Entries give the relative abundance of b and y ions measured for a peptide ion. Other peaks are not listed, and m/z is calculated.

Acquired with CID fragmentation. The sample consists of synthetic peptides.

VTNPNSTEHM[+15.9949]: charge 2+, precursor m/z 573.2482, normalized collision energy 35
201.123=0.070 b2
303.112=0.030 y2
315.166=0.090 b3
367.642=0.010 y6++
416.169=0.100 y7++
432.155=0.020 y3
473.190=0.840 y8++
490.725=0.030 b9++
523.714=0.180 y9++
526.262=0.080 b5
533.202=0.130 y4
613.294=0.010 b6
620.234=0.180 y5
714.342=0.010 b7
734.277=0.030 y6
831.330=1.000 y7
945.373=0.410 y8
980.443=0.020 b9
1046.421=0.030 y9

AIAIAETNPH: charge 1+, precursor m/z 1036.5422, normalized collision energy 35
367.172=0.167 y3
369.250=0.122 b4
440.287=0.156 b5
468.220=0.456 y4
569.329=0.422 b6
597.263=0.300 y5
668.300=0.844 y6
670.377=0.444 b7
781.384=0.478 y7
784.420=1.000 b8
852.421=0.611 y8
881.473=0.311 b9
965.505=0.122 y9

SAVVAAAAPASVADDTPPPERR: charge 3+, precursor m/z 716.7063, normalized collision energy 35
258.145=0.060 b3
357.213=0.060 b4
428.250=0.080 b5
499.287=0.110 b6
557.315=0.010 y4
570.325=0.150 b7
641.362=0.140 b8
654.368=0.020 y5
754.379=0.550 y14++
789.897=0.800 y15++
825.416=0.880 y16++
860.934=0.940 y17++
896.484=1.000 b11
945.987=0.500 y19++
995.552=0.060 b12

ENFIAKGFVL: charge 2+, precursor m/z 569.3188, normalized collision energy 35
231.170=0.270 y2
244.093=0.120 b2
374.242=0.050 y7++
378.239=0.010 y3
391.161=0.220 b3
435.260=0.070 y4
447.776=0.060 y8++
454.237=0.030 b8++
503.771=0.630 b9++
504.245=0.480 b4
504.797=0.050 y9++
563.355=0.200 y5
575.282=0.080 b5
634.392=1.000 y6
703.377=0.060 b6
747.476=0.450 y7
894.545=0.270 y8
907.467=0.270 b8
1006.536=0.320 b9

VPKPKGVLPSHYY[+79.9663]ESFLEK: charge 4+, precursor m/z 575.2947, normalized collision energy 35
276.155=0.010 y2
410.276=0.020 b8++
493.878=0.030 y11+++
531.573=0.010 y12+++
550.371=0.380 b5
607.393=0.010 b6
623.340=0.020 y5
648.271=0.010 y9++
658.652=0.030 y16+++
701.350=0.150 y17+++
733.701=1.000 y18+++
740.313=0.110 y11++
752.383=0.010 y6
796.855=0.030 y12++
874.900=0.060 y14++
955.466=0.020 b16++
987.474=0.050 y16++

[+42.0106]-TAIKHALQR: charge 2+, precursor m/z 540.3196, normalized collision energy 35
175.119=0.090 y1
215.103=0.030 b2
244.153=0.020 y4++
303.178=0.060 y2
312.682=0.120 y5++
328.187=0.080 b3
376.730=0.130 y6++
389.235=0.010 b7++
416.262=0.140 y3
433.272=0.090 y7++
453.264=0.040 b8++
456.282=0.020 b4
468.791=0.110 y8++
487.299=0.270 y4
593.341=0.020 b5
624.358=1.000 y5
664.378=0.050 b6
752.453=0.310 y6
777.462=0.040 b7
865.537=0.020 y7
905.520=0.070 b8

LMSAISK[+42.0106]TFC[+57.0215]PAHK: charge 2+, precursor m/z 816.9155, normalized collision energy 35
284.172=0.050 y2
332.164=0.020 b3
355.209=0.040 y3
387.215=0.060 b7++
403.201=0.090 b4
430.708=0.020 y7++
452.262=0.380 y4
511.273=0.030 b9++
516.285=0.120 b5
559.277=0.130 y9++
603.317=0.050 b6
612.292=0.380 y5
615.819=0.160 y10++
639.815=0.020 b11++
651.337=0.160 y11++
694.853=0.330 y12++
743.863=0.250 b13++
759.361=0.420 y6
760.373=0.210 y13++
773.423=0.290 b7
860.408=0.510 y7
874.470=0.060 b8
1021.539=0.090 b9
1030.514=0.210 y8
1117.546=1.000 y9
1181.569=0.130 b10
1230.630=0.170 y10
1278.622=0.020 b11
1301.667=0.030 y11
1349.659=0.050 b12
1388.699=0.090 y12
1486.718=0.160 b13

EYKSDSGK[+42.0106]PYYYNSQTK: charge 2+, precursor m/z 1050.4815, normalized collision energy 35
463.251=0.040 y4
517.743=0.010 b9++
577.294=0.050 y5
623.267=0.040 b5
740.357=0.140 y6
903.421=0.160 y7
904.429=0.190 y15++
937.426=0.160 b8
977.429=0.020 b16++
985.960=0.180 y16++
1034.479=0.020 b9
1163.537=1.000 y9
1197.542=0.030 b10
1333.642=0.040 y10
1360.606=0.050 b11
1390.664=0.080 y11
1477.696=0.140 y12
1523.669=0.020 b12
1592.723=0.040 y13
1637.712=0.020 b13
1679.755=0.080 y14

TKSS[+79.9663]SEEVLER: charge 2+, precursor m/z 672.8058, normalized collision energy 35
230.150=0.790 b2
286.110=0.060 b5++
304.162=0.250 y2
317.182=0.190 b3
323.182=0.040 y5++
350.631=0.040 b6++
387.703=0.050 y6++
415.152=0.010 b7++
417.246=0.710 y3
464.687=0.010 b8++
484.180=0.150 b4
514.718=0.040 y8++
516.314=0.660 y4
521.229=0.070 b9++
558.234=0.120 y9++
571.212=0.090 b5
585.750=0.040 b10++
622.282=0.190 y10++
645.357=0.680 y5
700.255=0.140 b6
774.399=0.300 y6
829.298=0.200 b7
861.431=0.920 y7
928.366=0.250 b8
1028.430=0.310 y8
1041.450=0.130 b9
1115.462=1.000 y9
1170.493=0.190 b10

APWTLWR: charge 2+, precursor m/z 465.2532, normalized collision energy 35
169.097=0.090 b2
175.119=0.040 y1
288.169=0.040 y4++
355.176=0.120 b3
361.198=0.160 y2
381.208=0.370 y5++
429.735=1.000 y6++
456.224=0.450 b4
474.282=0.210 y3
569.308=0.040 b5
575.330=0.380 y4
755.388=0.020 b6
761.409=0.570 y5
858.462=0.020 y6